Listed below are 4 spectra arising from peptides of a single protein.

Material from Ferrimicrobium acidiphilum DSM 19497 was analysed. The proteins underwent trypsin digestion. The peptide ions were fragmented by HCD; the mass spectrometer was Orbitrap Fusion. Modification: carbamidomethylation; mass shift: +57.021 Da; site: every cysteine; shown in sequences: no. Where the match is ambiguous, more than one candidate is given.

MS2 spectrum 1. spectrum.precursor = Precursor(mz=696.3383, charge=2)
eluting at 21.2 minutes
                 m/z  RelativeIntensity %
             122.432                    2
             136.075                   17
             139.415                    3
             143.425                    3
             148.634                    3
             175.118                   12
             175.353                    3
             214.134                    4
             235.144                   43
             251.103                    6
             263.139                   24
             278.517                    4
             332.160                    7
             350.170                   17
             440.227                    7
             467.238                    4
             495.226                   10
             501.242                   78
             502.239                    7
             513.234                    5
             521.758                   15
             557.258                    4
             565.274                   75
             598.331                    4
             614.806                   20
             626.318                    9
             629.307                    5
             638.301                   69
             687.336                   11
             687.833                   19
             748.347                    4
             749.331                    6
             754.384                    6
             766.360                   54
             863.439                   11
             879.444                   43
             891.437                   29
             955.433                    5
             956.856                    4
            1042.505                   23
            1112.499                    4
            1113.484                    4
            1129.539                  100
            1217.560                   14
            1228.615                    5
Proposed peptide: YVSYLQHPNDR
Confidence: 99%
What each peak is:
y9 1129.54
y4 501.24
y9^2 565.27
y5 638.30
y6 766.36
y7 879.44
a2 235.14
b7 891.44
b2 263.14
y8 1042.51
y10^2 614.81
parent-17^2 687.83
imm. Y 136.08
b3 350.17
y8^2 521.76
b10 1217.56
y1 175.12
a7 863.44
parent-18^2 687.34
b4-18 495.23
b5 626.32
b3-18 332.16
y7^2 440.23
b6 754.38
y6-17 749.33
internal SY 251.10
b4 513.23
y10 1228.62
y6-18 748.35

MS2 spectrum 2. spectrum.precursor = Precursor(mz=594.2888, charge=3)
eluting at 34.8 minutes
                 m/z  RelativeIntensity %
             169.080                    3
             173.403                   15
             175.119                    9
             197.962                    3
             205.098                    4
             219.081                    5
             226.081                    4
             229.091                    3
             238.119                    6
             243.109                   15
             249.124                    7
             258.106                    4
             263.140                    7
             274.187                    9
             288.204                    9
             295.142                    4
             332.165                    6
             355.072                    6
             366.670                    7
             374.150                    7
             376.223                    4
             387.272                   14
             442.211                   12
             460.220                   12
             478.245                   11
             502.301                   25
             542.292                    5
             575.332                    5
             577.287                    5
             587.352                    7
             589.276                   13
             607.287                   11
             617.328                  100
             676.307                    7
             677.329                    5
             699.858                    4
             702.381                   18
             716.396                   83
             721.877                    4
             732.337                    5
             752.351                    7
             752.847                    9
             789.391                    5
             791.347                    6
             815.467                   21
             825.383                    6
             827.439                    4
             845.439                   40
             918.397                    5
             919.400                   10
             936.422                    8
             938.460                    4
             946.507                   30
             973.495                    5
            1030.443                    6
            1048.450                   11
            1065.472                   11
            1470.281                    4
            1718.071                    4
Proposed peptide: FGPGTFSNQEVDDIVR
Confidence: 99%
What each peak is:
y5 617.33
y6 716.40
y7 845.44
y4 502.30
y3 387.27
b6-18 589.28
b5-18 442.21
b5 460.22
b10-17 1048.45
b10 1065.47
b6 607.29
y8-18^2 478.25
b9-17 919.40
y2 274.19
y1 175.12
b9 936.42
internal TF 249.12
b7-18 676.31
b8-17 791.35
y8 973.50
y7-18 827.44
internal QE 258.11
b2 205.10
Likely interfering peptide: NQMLDLADLR, 2+, precursor 594.81. Ions: b2 243.11, y2 288.20, b3 374.15, y5 587.35, y6 702.38, y7 815.47, y8 946.51

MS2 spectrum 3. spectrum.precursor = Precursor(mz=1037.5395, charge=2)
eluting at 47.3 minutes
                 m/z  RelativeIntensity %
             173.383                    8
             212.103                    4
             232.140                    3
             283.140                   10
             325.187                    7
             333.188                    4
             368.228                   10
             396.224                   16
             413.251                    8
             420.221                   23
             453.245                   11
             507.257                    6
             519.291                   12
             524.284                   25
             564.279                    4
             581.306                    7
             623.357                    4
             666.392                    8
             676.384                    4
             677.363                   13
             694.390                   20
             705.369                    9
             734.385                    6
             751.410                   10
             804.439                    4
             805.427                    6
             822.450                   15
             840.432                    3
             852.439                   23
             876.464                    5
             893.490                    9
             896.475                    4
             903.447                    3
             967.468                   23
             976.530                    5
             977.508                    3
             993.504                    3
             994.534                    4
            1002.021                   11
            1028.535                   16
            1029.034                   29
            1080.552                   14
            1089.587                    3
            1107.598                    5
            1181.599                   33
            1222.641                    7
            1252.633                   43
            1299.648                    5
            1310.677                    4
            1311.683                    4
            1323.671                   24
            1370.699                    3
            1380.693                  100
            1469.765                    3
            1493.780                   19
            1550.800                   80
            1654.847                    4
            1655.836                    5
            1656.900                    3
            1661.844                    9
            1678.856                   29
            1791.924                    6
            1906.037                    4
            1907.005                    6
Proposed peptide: APNLQGLGAATIDFWVSTGR
Confidence: 99%
What each peak is:
y13 1380.69
y15 1550.80
y11 1252.63
y10 1181.60
parent-17^2 1029.03
y16 1678.86
b5 524.28
y12 1323.67
y8 967.47
y4 420.22
y7 852.44
b7 694.39
y14 1493.78
parent-18^2 1028.54
b4 396.22
b9 822.45
y9 1080.55
b7-17 677.36
y5 519.29
y19^2 1002.02
internal PNLQ 453.25
a4 368.23
b3 283.14
b8 751.41
y6 705.37
b10 893.49
y16-17 1661.84
a7 666.39
b6 581.31
internal PNL 325.19
b13 1222.64
b9-17 805.43
b8-17 734.39
b5-17 507.26
b11-18 976.53
b10-17 876.46
b16 M+1 1655.84
internal PN 212.10
y3 333.19
b11 994.53
b6-17 564.28
b16 1654.85
internal PNLQGL 623.36
y17^2 896.48
b9-18 804.44
b7-18 676.38
y2 232.14
b11-17 977.51
y19-17^2 993.50

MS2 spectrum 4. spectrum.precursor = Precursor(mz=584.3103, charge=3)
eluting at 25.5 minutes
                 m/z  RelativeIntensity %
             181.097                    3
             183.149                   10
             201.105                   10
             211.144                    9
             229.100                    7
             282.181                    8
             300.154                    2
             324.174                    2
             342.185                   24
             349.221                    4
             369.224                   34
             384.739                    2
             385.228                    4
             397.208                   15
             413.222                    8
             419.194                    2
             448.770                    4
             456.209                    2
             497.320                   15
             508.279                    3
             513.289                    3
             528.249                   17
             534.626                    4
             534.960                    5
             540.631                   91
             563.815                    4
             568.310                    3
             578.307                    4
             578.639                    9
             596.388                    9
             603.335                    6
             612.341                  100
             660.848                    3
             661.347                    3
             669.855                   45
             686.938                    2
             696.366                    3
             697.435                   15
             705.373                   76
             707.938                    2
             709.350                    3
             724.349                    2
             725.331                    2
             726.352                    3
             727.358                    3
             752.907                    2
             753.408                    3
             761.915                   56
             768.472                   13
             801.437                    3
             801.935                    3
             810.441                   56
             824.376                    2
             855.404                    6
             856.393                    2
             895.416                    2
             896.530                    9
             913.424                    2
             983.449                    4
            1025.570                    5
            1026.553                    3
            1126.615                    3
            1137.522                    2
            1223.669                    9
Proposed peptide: MPLADPTEQATVKPPR
Confidence: 99%
What each peak is:
y11^2 612.34
y15^3 540.63
y13^2 705.37
y14^2 761.92
y15^2 810.44
y12^2 669.86
y3 369.22
b3 342.19
b5 528.25
internal PLAD 397.21
y6 697.44
y4 497.32
y7 768.47
internal PL-28 183.15
a2 201.11
y11 1223.67
internal PL 211.14
y5 596.39
y8 896.53
parent-17^3 578.64
internal PLA 282.18
b4 413.22
b2 229.10
y11-18^2 603.34
y9 1025.57
parent-18^3 578.31
y10^2 563.82
b9 983.45
y6^2 349.22
y8^2 448.77
a4 385.23
y14-17^2 753.41
y10 1126.62
y13-18^2 696.37
y14^3 508.28
y15-17^2 801.94
y9^2 513.29
b7 726.35
y12-17^2 661.35
y15-18^2 801.44
y12-18^2 660.85
b11-18 1137.52
y14-18^2 752.91
internal PTEQ 456.21
internal LAD 300.15
b3-18 324.17
y7^2 384.74

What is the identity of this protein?
Menaquinol-cytochrome c reductase cytochrome c subunit (qcrC, A0A0D8FWD7).

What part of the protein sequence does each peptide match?
APNLQGLGAATIDFWVSTGR (102-121), MPLADPTEQATVKPPR (122-137), FGPGTFSNQEVDDIVR (225-240), YVSYLQHPNDR (241-251).

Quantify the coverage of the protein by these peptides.
Residue count: 63 covered of 288 total (22%).